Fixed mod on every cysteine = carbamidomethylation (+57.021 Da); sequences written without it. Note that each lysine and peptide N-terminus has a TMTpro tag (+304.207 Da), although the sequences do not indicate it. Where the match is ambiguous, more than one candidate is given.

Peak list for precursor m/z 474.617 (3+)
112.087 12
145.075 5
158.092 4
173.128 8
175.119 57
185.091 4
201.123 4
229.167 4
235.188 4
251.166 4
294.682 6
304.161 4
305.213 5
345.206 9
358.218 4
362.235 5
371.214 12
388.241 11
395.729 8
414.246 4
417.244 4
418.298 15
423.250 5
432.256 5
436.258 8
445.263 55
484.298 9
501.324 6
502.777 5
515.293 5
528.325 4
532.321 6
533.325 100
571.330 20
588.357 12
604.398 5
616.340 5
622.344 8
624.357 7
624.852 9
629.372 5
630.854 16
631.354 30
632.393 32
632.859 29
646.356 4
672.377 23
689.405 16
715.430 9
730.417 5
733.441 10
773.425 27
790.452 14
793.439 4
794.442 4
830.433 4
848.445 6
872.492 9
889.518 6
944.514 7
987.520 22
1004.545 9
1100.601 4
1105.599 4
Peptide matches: {"LDVTTSIGRR": "99%"}
Molecular formula: C54[13C]7H109N17[15N]2O19; Share of listed intensity explained: 73%; Bonds covered: 8 of 9; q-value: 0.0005; Organism: Homo sapiens; Neutral mass: 1420.829 Da; Residues whose order the peaks leave open: G8-R9
Ions assigned: 533.33 -> b2, 175.12 -> y1, 445.26 -> y8^2, 632.39 -> b3, 773.43 -> y7-17, 672.38 -> y6-17, 987.52 -> y9-17, 571.33 -> y5-17, 689.41 -> y6, 418.30 -> b1, 790.45 -> y7, 371.21 -> y3-17, 112.09 -> Imm-R-17, 588.36 -> y5, 388.24 -> y3, 733.44 -> b4, 872.49 -> y8-17, 1004.55 -> y9, 484.30 -> y4-17, 345.21 -> y6^2, 715.43 -> b4-18, 395.73 -> y7^2, 436.26 -> y8-18^2, 173.13 -> VT-28 internal, 889.52 -> y8, 501.32 -> y4, 294.68 -> y5^2, 502.78 -> y9^2, 604.40 -> a3, 305.21 -> whole tag, 158.09 -> y1-17, 414.25 -> SIGR internal, 251.17 -> y4^2, 201.12 -> VT internal

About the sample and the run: The biological material was derived from Homo sapiens. Digestion of the proteins employed trypsin. The measurements used Orbitrap Exploris 480 as the mass spectrometer and HCD for fragmentation.